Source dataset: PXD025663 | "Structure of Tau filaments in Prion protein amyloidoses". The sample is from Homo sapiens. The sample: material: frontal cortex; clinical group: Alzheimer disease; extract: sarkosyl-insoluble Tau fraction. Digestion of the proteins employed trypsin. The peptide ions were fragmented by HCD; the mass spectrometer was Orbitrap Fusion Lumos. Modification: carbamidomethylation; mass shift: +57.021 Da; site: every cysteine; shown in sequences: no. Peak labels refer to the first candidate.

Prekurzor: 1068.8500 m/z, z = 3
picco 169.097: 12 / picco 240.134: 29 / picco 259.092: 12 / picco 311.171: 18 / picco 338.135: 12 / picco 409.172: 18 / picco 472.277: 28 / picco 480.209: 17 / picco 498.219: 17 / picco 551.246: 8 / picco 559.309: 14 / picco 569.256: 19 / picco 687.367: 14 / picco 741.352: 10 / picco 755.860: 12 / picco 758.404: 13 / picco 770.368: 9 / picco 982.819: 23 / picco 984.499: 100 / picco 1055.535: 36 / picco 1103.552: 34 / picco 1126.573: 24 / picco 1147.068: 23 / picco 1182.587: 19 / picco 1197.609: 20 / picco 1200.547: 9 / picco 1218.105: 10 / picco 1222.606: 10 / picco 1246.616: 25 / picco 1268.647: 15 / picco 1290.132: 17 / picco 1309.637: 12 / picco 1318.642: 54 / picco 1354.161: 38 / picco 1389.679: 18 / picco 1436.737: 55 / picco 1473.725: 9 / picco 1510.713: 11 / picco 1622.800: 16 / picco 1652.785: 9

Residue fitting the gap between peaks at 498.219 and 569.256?
Gap 71.037: alanine (A), residue mass 71.037.

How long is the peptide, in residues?
Residues: 36.

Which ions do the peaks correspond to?
  472.277 y4
  559.309 y5
  687.367 y7
  758.404 y8
  984.499 y10
  1055.535 y11
  1126.573 y12
  1197.609 y13
  1268.647 y14
  1436.737 y16
  1622.800 y18
  1103.552 y24 2+
  1147.068 y25 2+
  1182.587 y26 2+
  1218.105 y27 2+
  1246.616 y28 2+
  1290.132 y29 2+
  1318.642 y30 2+
  1354.161 y31 2+
  1389.679 y32 2+
  1473.725 y34 2+
  982.819 y34 3+
  259.092 b2
  498.219 b5
  569.256 b6
  1309.637 y30-H2O 2+
  338.135 b3-H2O
  409.172 b4-H2O
  480.209 b5-H2O
  551.246 b6-H2O
  169.097 internal PA
  240.134 internal PAA
  311.171 internal PAAA

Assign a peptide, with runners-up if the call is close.
EEPAAAGSGAASPSAAEKGEPAAAAAPEAGASPVEK
Reliability: 0.99